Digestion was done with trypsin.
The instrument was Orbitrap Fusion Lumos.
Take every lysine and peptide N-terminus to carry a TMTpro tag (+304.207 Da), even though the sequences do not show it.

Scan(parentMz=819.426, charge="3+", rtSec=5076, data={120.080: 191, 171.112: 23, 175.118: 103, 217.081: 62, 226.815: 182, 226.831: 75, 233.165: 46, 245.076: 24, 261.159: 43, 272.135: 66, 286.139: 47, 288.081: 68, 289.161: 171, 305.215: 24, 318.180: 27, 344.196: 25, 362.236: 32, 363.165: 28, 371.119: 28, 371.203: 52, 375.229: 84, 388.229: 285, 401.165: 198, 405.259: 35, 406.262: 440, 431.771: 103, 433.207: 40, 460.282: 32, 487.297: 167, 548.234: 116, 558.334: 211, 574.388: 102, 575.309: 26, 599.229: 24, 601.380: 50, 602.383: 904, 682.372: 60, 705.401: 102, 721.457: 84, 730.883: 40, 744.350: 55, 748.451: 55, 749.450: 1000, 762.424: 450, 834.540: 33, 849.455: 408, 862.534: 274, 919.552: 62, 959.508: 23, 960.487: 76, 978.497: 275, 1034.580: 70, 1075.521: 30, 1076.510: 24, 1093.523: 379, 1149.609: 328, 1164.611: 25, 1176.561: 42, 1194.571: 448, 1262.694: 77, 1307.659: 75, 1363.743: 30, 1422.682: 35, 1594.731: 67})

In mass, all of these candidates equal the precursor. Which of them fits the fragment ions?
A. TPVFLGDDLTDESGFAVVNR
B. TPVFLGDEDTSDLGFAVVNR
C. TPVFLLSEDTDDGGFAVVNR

Selected: A, TPVFLGDDLTDESGFAVVNR. Ion types: b and y; matched: 23 for A, 15 for B and 12 for C.

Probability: 99%
Interpreted peaks:
- imm. F, 120.080
- int LG, 171.112
- y1, 175.118
- int TD, 217.081
- int FL-28, 233.165
- int DE, 245.076
- int FL, 261.159
- y2-17, 272.135
- int LGD, 286.139
- int GDD, 288.081
- y2, 289.161
- intact tag, 305.215
- int FLG, 318.180
- int PVF, 344.196
- int SGFA, 363.165
- y3-17, 371.203
- y3, 388.229
- int LGDD, 401.165
- b1, 406.262
- int FLGD, 433.207
- y4, 487.297
- y5, 558.334
- a3, 574.388
- b3, 602.383
- y6, 705.401
- a4, 721.457
- b4, 749.450
- y7, 762.424
- a5, 834.540
- y8, 849.455
- b5, 862.534
- b6, 919.552
- y9-18, 960.487
- y9, 978.497
- b7, 1034.580
- y10-18, 1075.521
- y10, 1093.523
- b8, 1149.609
- y11-18, 1176.561
- y11, 1194.571
- b9, 1262.694
- y12, 1307.659
- b10, 1363.743
- y13, 1422.682
- y15, 1594.731